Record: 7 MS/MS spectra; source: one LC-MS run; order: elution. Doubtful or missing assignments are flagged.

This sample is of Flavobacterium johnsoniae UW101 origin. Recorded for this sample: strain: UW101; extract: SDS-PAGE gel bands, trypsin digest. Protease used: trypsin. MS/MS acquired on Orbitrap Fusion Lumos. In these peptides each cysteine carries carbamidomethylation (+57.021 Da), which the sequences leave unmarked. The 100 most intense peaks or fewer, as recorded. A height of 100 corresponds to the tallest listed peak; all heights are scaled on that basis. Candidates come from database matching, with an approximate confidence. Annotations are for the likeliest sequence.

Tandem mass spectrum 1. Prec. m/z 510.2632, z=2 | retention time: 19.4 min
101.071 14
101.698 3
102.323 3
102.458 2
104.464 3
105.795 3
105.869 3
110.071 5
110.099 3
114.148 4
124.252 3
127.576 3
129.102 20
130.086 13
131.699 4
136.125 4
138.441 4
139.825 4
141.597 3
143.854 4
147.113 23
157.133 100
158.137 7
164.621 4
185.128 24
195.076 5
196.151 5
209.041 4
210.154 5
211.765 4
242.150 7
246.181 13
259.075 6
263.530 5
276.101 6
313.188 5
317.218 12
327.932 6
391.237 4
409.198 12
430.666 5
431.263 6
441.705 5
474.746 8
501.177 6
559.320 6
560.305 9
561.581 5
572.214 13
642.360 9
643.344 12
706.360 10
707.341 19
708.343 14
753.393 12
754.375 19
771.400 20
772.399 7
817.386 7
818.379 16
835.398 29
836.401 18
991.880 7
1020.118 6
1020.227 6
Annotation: y1 at 147.113, y2 at 246.181, y3 at 317.218, y4 at 431.263, y5 at 560.305, y6 at 707.341, y7 at 835.398, y8^2 at 474.746, b2 at 185.128, b3 at 313.188, y1-H2O at 129.102, y1-NH3 at 130.086, y6-CH4SO at 643.344, y7-CH4SO at 771.400, y7-NH3 at 818.379, a2 at 157.133, LQ internal at 242.150, QM[Oxidation] internal at 276.101, immonium Q at 101.071, a2 M+1 at 158.137, y6 M+1 at 708.343, y7-CH4SO M+1 at 772.399, y7 M+1 at 836.401
Sequence: ALQM[Oxidation]Q[Deamidated]NAVK
Probability: 80%
Not ruled out: ALQM[Oxidation]QN[Deamidated]AVK [20%]
Measured neutral mass: 1018.512 Da

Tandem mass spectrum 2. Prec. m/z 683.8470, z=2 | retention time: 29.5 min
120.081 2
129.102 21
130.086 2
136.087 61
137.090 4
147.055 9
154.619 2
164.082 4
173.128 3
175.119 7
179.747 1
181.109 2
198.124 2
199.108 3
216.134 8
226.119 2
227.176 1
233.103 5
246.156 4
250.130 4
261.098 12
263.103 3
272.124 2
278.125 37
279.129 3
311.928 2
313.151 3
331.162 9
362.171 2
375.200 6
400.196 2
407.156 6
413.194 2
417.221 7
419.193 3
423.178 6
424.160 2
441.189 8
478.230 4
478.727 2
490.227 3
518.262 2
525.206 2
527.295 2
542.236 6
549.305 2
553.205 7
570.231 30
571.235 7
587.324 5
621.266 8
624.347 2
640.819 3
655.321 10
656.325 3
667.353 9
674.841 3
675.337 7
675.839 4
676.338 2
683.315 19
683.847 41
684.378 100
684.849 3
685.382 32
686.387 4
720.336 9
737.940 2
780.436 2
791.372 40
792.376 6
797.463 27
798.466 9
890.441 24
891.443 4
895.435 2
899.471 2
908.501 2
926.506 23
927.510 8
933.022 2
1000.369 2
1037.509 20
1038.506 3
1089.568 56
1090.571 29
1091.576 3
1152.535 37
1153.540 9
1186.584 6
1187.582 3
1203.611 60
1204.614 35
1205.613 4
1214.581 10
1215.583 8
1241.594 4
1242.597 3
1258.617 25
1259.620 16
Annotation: y1 at 175.119, y4 at 417.221, y6 at 587.324, y8 at 797.463, y9 at 926.506, y10 at 1089.568, y11 at 1203.611, b1 at 164.082, b2 at 278.125, b3 at 441.189, b4 at 570.231, y4-NH3 at 400.196, y7-NH3 at 667.353, y8-NH3 at 780.436, y9-H2O at 908.501, y11-NH3 at 1186.584, b2-NH3 at 261.098, b3-H2O at 423.178, b3-NH3 at 424.160, b4-NH3 at 553.205, a1 at 136.087, a2 at 250.130, a3 at 413.194, a4 at 542.236, p-H2O^2 at 674.841, p-NH3^2 at 675.337, p^2 at 683.847, NYE internal at 407.156, a1 M+1 at 137.090, b2 M+1 at 279.129, b4 M+1 at 571.235, p-NH3^2 M+1 at 675.839, p-NH3^2 M+2 at 676.338, y8 M+1 at 798.466, y9 M+1 at 927.510, y10 M+1 at 1090.571, y10 M+2 at 1091.576, y11-NH3 M+1 at 1187.582, y11 M+1 at 1204.614, y11 M+2 at 1205.613
Sequence: [Delta:H(2)C(2)]-HNYEIPGIGGQR
Probability: 85%
Not ruled out: another sequence or form [15%]
Error: +0.4 ppm; Backbone bonds with an ion: 7 of 11; Measured neutral mass: 1365.679 Da

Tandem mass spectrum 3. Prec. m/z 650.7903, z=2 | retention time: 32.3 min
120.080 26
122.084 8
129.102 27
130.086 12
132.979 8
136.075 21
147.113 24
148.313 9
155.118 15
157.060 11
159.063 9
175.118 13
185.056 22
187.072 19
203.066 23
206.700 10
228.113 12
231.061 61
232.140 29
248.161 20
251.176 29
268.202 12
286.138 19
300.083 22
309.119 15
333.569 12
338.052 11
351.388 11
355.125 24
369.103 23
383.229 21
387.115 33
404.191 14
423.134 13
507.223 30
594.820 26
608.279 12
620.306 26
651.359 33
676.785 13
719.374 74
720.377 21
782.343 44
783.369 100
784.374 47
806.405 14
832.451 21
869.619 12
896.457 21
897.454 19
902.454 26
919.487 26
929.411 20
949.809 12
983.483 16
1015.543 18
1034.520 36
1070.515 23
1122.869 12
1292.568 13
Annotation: y1 at 147.113, y2 at 248.161, y6 at 783.369, y7 at 896.457, y8 at 983.483, y9 at 1070.515, b2 at 231.061, y1-H2O at 129.102, y1-NH3 at 130.086, y6-CH4SO at 719.374, y7-CH4SO at 832.451, y8-CH4SO at 919.487, b3-H2O at 300.083, b4-H2O at 387.115, a2 at 203.066, GW[Dioxidation]M[Oxidation] internal at 423.134, y6-CH4SO M+1 at 720.377, y6 M+1 at 784.374, y7 M+1 at 897.454
Sequence: DDSSIGW[Dioxidation]M[Oxidation]ITK
Probability: 85%
Not ruled out: another sequence or form [15%]
Chemical formula: C54H85N13O22S; Error: +0.6 ppm; Backbone bonds with an ion: 6 of 10; Measured neutral mass: 1299.566 Da

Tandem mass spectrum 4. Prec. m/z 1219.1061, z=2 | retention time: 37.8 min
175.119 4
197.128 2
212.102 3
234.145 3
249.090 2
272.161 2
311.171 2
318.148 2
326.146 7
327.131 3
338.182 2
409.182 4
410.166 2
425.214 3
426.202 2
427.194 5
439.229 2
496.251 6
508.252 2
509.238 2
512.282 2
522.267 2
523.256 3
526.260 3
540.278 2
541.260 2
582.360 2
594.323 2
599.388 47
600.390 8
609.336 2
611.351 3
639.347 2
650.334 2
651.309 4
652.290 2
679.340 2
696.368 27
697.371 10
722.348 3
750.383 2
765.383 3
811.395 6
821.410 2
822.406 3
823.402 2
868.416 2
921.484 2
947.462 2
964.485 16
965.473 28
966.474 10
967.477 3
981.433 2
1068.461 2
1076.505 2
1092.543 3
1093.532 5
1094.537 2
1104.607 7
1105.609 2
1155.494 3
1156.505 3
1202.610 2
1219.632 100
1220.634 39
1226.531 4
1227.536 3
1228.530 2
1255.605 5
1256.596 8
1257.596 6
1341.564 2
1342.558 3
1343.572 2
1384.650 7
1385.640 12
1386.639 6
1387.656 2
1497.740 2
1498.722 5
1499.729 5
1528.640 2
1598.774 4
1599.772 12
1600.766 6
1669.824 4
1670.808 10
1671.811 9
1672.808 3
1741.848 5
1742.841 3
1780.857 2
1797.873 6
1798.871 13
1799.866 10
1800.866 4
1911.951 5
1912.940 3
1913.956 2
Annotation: y1 at 175.119, y2 at 338.182, y3 at 439.229, y4 at 496.251, y5 at 609.336, y7 at 811.395, y8 at 868.416, y9 at 965.473, y10 at 1093.532, y11 at 1256.596, y12 at 1385.640, y13 at 1498.722, y14 at 1599.772, y15 at 1670.808, y17 at 1798.871, y18 at 1911.951, b2 at 197.128, b3 at 311.171, b4 at 425.214, b5 at 526.260, b6 at 639.347, b7 at 696.368, b17 at 1741.848, y9-H2O at 947.462, y10-NH3 at 1076.505, y17-H2O at 1780.857, b5-H2O at 508.252, b5-NH3 at 509.238, b7-NH3 at 679.340, b8-NH3 at 750.383, b9-NH3 at 821.410, b10-H2O at 921.484, a6 at 611.351, PN internal at 212.102, TLG internal at 272.161, PNN internal at 326.146, PNNT internal at 427.194, PNNTL internal at 540.278, b7 M+1 at 697.371, y9 M+1 at 966.474, y9 M+2 at 967.477, y10 M+1 at 1094.537, y11 M+1 at 1257.596, y12 M+1 at 1386.639, y13 M+1 at 1499.729, y14 M+1 at 1600.766, y15 M+1 at 1671.811, y15 M+2 at 1672.808, b17 M+1 at 1742.841, y17 M+1 at 1799.866, y17 M+2 at 1800.866, y18 M+1 at 1912.940, y18 M+2 at 1913.956
Sequence: VPNNTLGAATIEYQPGN[Deamidated]SIGTYR
Probability: 99%
Chemical formula: C106H165N29O37; Error: +2.3 ppm; Backbone bonds with an ion: 21 of 22; Measured neutral mass: 2436.198 Da

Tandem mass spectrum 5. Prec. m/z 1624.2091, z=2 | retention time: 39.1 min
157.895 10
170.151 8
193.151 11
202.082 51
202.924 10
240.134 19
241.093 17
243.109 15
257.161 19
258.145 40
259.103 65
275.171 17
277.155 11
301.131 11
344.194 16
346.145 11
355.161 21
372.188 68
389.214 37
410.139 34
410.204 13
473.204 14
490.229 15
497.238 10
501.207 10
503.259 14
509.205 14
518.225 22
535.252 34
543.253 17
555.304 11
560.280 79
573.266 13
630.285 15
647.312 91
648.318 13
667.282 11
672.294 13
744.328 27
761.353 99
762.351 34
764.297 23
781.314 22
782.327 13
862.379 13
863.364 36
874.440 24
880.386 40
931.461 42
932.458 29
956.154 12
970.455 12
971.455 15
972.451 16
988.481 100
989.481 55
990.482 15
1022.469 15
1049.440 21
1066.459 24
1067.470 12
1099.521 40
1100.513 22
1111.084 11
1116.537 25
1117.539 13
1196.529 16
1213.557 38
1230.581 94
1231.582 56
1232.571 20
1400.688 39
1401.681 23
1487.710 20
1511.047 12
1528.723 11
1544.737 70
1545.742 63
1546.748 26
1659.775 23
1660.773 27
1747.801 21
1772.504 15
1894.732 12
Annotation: y2 at 275.171, y3 at 389.214, y4 at 503.259, y5 at 560.280, y6 at 647.312, y7 at 761.353, y8 at 874.440, y9 at 931.461, y10 at 988.481, y11 at 1116.537, y12 at 1230.581, y14 at 1400.688, y15 at 1487.710, y16 at 1544.737, y17 at 1659.775, b2 at 202.082, b3 at 259.103, b4 at 372.188, b5 at 535.252, b7 at 781.314, b8 at 880.386, b9 at 1066.459, y2-H2O at 257.161, y2-NH3 at 258.145, y5-NH3 at 543.253, y6-NH3 at 630.285, y7-NH3 at 744.328, y10-NH3 at 971.455, y11-NH3 at 1099.521, y12-NH3 at 1213.557, b3-H2O at 241.093, b4-NH3 at 355.161, b5-NH3 at 518.225, b7-NH3 at 764.297, b8-H2O at 862.379, b8-NH3 at 863.364, b9-NH3 at 1049.440, a4 at 344.194, NQ internal at 243.109, LY internal at 277.155, WN internal at 301.131, MDV internal at 346.145, YMD internal at 410.139, YMDV internal at 509.205, y6 M+1 at 648.318, y7 M+1 at 762.351, y9 M+1 at 932.458, y10-NH3 M+1 at 972.451, y10 M+1 at 989.481, y10 M+2 at 990.482, b9 M+1 at 1067.470, y11 M+1 at 1117.539, y12 M+1 at 1231.582, y14 M+1 at 1401.681, y16 M+1 at 1545.742, y16 M+2 at 1546.748, y17 M+1 at 1660.773
Sequence: NSGLYMDVWNSSM[Oxidation]SN[Deamidated]GSGINQGGLNSGNNQK
Probability: 85%
Not ruled out: another sequence or form [15%]
Chemical formula: C131H203N41O52S2; Error: +2.9 ppm; Backbone bonds with an ion: 22 of 30; Measured neutral mass: 3246.404 Da

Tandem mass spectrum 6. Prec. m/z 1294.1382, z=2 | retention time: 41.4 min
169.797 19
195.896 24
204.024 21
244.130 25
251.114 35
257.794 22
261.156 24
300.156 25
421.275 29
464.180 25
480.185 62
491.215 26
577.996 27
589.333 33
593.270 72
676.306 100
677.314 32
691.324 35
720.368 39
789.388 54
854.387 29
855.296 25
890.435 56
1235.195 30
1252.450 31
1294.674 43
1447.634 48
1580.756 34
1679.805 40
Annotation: y2 at 261.156, y5 at 589.333, y6 at 720.368, y15 at 1580.756, y16 at 1679.805, b2 at 251.114, b4 at 480.185, b5 at 593.270, y2-NH3 at 244.130, b6-H2O at 676.306, b7-H2O at 789.388, b8-H2O at 890.435, b6-H2O M+1 at 677.314
Sequence: [Delta:H(2)C(2)]-SHNDLTITVGNVSSTSDIMNLTNK
Probability: 40%
Not ruled out: another sequence or form [60%]
Measured neutral mass: 2586.262 Da

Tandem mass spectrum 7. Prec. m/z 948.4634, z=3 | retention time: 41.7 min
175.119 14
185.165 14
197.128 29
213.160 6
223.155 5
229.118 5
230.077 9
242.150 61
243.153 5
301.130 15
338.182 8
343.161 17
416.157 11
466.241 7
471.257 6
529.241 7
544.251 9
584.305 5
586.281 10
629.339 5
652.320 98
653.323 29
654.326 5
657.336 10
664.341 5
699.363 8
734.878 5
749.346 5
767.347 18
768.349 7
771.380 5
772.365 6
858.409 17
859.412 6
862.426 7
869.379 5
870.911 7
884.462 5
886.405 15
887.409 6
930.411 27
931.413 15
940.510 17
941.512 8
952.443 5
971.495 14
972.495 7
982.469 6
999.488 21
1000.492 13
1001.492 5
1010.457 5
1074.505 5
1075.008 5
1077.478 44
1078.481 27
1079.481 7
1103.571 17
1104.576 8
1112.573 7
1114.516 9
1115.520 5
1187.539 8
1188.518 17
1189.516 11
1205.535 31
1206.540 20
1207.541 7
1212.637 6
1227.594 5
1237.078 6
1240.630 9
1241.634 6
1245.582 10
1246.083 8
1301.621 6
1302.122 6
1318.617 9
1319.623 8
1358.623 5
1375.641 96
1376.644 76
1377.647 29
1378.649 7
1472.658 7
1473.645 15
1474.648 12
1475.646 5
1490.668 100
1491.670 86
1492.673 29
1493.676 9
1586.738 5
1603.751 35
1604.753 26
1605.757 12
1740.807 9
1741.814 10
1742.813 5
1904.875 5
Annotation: y1 at 175.119, y2 at 338.182, y3 at 466.241, y4 at 652.320, y5 at 767.347, y6 at 930.411, y7 at 1077.478, y8 at 1205.535, y9 at 1318.617, y10 at 1375.641, y11 at 1490.668, y12 at 1603.751, y13 at 1740.807, y13^2 at 870.911, y14^2 at 952.443, y20^2 at 1301.621, b3 at 242.150, b6 at 584.305, b9 at 940.510, b10 at 1103.571, b11 at 1240.630, b13^2 at 734.878, y8-NH3 at 1188.518, y10-NH3 at 1358.623, y11-H2O at 1472.658, y11-NH3 at 1473.645, y12-NH3 at 1586.738, a11 at 1212.637, VI-CO internal at 185.165, VI internal at 213.160, ID internal at 229.118, DN internal at 230.077, YH internal at 301.130, IDN internal at 343.161, DYH internal at 416.157, DNLK internal at 471.257, DYHI internal at 529.241, KDYH internal at 544.251, b3 M+1 at 243.153, y4 M+1 at 653.323, y4 M+2 at 654.326, y5 M+1 at 768.349, y6 M+1 at 931.413, b9 M+1 at 941.512, y7 M+1 at 1078.481, y7 M+2 at 1079.481, b10 M+1 at 1104.576, y8-NH3 M+1 at 1189.516, y8 M+1 at 1206.540, y8 M+2 at 1207.541, b11 M+1 at 1241.634, y20^2 M+1 at 1302.122, y9 M+1 at 1319.623, y10 M+1 at 1376.644, y10 M+2 at 1377.647, y10 M+3 at 1378.649, y11-NH3 M+1 at 1474.648, y11-NH3 M+2 at 1475.646, y11 M+1 at 1491.670, y11 M+2 at 1492.673, y11 M+3 at 1493.676, y12 M+1 at 1604.753, y12 M+2 at 1605.757, y13 M+1 at 1741.814, y13 M+2 at 1742.813
Sequence: AAVIDNLKDYHIN[Deamidated]GIQFYDWQYR
Probability: 99%
Chemical formula: C132H187N33O38; Error: -1.1 ppm; Backbone bonds with an ion: 16 of 22; Measured neutral mass: 2842.368 Da